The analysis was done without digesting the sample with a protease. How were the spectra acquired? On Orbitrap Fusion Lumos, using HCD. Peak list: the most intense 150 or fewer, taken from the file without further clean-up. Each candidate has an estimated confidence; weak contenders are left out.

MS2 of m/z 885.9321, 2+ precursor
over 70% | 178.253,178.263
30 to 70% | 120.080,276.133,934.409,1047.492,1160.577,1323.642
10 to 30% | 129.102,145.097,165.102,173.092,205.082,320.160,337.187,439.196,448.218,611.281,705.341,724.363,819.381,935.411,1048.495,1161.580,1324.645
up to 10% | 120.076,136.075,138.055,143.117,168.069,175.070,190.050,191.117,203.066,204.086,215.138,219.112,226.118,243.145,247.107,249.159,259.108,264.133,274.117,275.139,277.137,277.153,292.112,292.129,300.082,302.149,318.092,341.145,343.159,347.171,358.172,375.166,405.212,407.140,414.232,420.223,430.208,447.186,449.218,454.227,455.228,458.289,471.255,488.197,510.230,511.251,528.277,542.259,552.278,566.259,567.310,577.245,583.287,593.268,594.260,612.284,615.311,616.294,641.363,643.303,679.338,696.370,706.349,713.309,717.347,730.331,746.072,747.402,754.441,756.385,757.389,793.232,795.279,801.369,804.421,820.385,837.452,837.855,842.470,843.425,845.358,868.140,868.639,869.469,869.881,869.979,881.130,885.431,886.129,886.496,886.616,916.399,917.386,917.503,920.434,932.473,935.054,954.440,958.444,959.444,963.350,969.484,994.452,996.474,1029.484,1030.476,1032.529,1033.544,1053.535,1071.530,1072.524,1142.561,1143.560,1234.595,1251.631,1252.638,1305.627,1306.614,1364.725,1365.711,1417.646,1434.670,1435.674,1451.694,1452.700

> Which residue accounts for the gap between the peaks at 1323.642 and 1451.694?
The separation is 128.052, consistent with glutamine (Q) at residue mass 128.059.

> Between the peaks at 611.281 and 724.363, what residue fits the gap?
The spacing of 113.082 matches leucine or isoleucine (L/I), whose residue mass is 113.084.

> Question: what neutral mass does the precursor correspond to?
1769.850 Da, calculated as (m/z − 1.00728) × 2.

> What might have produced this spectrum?
1) TAFQYIIDNKGIDSDA (0.99)

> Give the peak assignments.
y10 1047.492
internal FQ 276.133
y11 1160.577
immonium F 120.080
y9 934.409
y12 1323.642
y8 819.381
b5 611.281
b2 173.092
y12 13C 1324.645
b4 448.218
b3 320.160
y11 13C 1161.580
y10 13C 1048.495
internal FQY 439.196
a2 145.097
y7 705.341
y2 205.082
b6 724.363
y9 13C 935.411
b5-H2O 593.268
internal DS 203.066
internal AFQ 347.171
y13 1451.694
a5 583.287
y13-NH3 1434.670
y11-NH3 1143.560
y7 13C 706.349
immonium Y 136.075
y12-NH3 1306.614
y4 407.140
b11 1251.631
internal DSD 318.092
internal DSD-H2O 300.082
internal QY-CO 264.133
internal QY 292.129
y13-NH3 13C 1435.674
y9-H2O 916.399
y10-H2O 1029.484
b5-NH3 594.260
internal IDNK 471.255
y13-H2O²⁺ 717.347
y11-H2O 1142.561
a6 696.370
internal QYI 405.212
internal DNK 358.172
y8 13C 820.385
y12-H2O 1305.627
internal NK 243.145
y9-NH3 917.386
internal FQYI 552.278
b5 13C 612.284
b7 837.452
internal FQ 13C 277.137
y13 13C 1452.700
internal YI 277.153
b4 13C 449.218
y3 292.112
b12 1364.725
y6 577.245
b3-H2O 302.149
b11 13C 1252.638
b4-H2O 430.208
y8-H2O 801.369
internal AF-CO 191.117
internal KGID 414.232
internal IDN 343.159
a4 420.223
internal YI-CO 249.159
internal AF 219.112
internal AFQY 510.230
internal DS-CO 175.070

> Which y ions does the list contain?
y2, y3, y4, y6, y7, y8, y9, y10, y11, y12 and y13.

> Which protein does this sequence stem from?
Cathepsin S (CTSS, P25774), residues 187 to 202.

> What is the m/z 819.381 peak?
The ion at m/z 819.381 is y8, corresponding to the last 8 residues (NKGIDSDA), charge 1+.